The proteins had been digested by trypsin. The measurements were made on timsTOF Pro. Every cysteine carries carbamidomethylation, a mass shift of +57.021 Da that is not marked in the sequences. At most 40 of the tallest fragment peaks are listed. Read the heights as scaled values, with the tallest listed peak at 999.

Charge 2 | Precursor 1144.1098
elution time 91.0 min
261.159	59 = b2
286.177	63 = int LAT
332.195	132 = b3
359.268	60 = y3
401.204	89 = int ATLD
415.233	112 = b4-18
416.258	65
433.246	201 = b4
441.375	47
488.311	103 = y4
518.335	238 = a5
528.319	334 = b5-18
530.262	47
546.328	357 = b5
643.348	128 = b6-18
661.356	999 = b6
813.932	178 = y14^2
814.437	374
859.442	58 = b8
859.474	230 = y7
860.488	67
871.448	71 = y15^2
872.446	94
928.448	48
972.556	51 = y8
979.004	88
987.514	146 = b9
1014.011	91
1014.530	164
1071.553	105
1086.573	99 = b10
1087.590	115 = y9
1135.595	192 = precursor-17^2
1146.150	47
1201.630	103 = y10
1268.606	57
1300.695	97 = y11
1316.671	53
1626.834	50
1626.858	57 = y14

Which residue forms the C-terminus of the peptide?
That is lysine (K).

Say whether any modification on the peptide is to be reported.
No, nothing to report.

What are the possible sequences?
FLATLDPTQVNDIEELEVIK
Estimated confidence: almost certain
Other possibilities: none

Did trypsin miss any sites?
Missed cleavages: none.